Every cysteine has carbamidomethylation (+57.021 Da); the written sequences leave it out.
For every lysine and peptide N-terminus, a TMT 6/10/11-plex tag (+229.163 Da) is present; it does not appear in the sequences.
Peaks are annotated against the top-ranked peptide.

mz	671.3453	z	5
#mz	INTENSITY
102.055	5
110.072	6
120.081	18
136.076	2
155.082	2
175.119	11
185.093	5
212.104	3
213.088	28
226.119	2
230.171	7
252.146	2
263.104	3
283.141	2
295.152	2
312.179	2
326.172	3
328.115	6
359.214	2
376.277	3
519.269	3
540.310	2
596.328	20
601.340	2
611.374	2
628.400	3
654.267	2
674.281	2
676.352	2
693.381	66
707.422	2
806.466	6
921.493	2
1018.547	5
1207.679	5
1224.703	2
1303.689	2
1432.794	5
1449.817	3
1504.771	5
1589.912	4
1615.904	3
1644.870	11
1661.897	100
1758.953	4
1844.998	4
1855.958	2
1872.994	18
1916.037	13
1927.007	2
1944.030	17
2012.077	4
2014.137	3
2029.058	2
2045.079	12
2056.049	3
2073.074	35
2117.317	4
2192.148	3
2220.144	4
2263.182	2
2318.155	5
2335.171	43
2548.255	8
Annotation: 175.119 [y1], 312.179 [y2], 596.328 [y6], 693.381 [y7], 806.466 [y8], 921.493 [y9], 1018.547 [y10], 359.214 [b1], 628.400 [b3], 1224.703 [b9], 1449.817 [b11], 1661.897 [b13], 1758.953 [b14], 1872.994 [b15], 1944.030 [b16], 2073.074 [b17], 2220.144 [b18], 2335.171 [b19], 295.152 [y2-NH3], 676.352 [y7-NH3], 611.374 [b3-NH3], 1207.679 [b9-NH3], 1432.794 [b11-NH3], 1644.870 [b13-NH3], 1855.958 [b15-NH3], 1927.007 [b16-NH3], 2056.049 [b17-NH3], 2318.155 [b19-NH3], 1844.998 [a15], 1916.037 [a16], 2045.079 [a17], 2192.148 [a18], 155.082 [int. PG], 185.093 [int. PD-CO], 212.104 [int. PN], 213.088 [int. PD], 226.119 [int. PQ], 263.104 [int. FD], 283.141 [int. PQG], 326.172 [int. PDL], 328.115 [int. DPD], 519.269 [int. PGGGLH], 674.281 [int. PNAEFD], 102.055 [imm. E], 110.072 [imm. H], 120.081 [imm. F], 230.171 [cleaved tag]
Candidate: ELRPQGSARPQPDPNAEFDPDLPGGGLHR (prob. 99%)
PTMs: only the fixed ones
Theoretical neutral mass: 3351.6911 Da
Error: -0.3 ppm
From protein: Zinc finger protein 593 (ZNF593, O00488)
Taxon: Homo sapiens
Observed mass: 3351.690 Da

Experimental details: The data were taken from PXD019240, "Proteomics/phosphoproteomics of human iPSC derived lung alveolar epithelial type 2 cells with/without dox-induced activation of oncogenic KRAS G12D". Taxon: Homo sapiens. Sample details: strain: iPSC line with NKX2-1 GFP and SFTPC tdTomato reporters; material: iPSC-derived alveolar epithelial type 2 cells; genotype: doxycycline-inducible KRAS G12D in AAVS1; extract: whole proteome; tmt mix: doxycycline vs vehicle. The peptides come from proteins digested with trypsin. Spectra were acquired on Q Exactive HF-X. Processing: isotope clusters collapsed and converted to charge 1; other peaks left as measured.